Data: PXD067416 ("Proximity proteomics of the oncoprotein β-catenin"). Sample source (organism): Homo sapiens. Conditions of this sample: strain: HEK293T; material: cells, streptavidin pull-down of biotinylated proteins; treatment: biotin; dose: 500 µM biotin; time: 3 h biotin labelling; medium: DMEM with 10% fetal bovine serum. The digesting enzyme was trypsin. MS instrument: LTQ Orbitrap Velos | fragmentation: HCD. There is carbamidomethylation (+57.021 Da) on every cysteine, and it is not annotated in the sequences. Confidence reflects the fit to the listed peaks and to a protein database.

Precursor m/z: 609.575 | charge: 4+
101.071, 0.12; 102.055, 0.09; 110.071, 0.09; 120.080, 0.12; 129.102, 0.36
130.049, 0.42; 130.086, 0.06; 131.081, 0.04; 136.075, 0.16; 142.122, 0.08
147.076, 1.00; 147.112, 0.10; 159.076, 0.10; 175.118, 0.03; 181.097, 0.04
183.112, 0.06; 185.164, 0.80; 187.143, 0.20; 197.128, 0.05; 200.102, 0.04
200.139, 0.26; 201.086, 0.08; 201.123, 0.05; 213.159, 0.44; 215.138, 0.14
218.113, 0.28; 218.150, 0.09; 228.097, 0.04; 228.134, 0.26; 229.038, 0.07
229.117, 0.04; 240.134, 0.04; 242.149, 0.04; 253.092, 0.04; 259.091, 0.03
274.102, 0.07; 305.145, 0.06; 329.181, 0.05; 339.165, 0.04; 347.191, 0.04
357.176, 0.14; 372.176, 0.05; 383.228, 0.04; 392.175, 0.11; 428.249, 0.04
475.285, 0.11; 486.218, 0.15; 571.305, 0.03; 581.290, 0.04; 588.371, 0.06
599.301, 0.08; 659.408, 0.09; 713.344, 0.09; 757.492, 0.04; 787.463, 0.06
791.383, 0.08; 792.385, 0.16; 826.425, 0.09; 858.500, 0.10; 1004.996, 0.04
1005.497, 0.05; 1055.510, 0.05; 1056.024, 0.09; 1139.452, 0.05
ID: IVITGDADIDHDQALAQAIKEAK (secure, 99%)
Modifications: none | Formula: C105H175N29O37 | Theoretical neutral mass: 2434.2704 Da | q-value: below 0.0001 | Source protein: Band 4.1-like protein 3 (EPB41L3, Q9Y2J2) | Protein positions: 1039-1061 | Species: Homo sapiens | Observed mass: 2434.271 Da
Peak annotations: 147.112 y(1); 218.150 y(2); 347.191 y(3); 475.285 y(4); 588.371 y(5); 659.408 y(6); 787.463 y(7); 858.500 y(8); 1004.996 y(19)(2+); 1055.510 y(20)(2+); 213.159 b(2); 129.102 y(1)-H2O; 130.086 y(1)-NH3; 200.139 y(2)-H2O; 201.123 y(2)-NH3; 329.181 y(3)-H2O; 185.164 a(2); 274.102 int TGD; 101.071 immonium Q; 102.055 immonium E; 110.071 immonium H; 1005.497 y(19)(2+)+i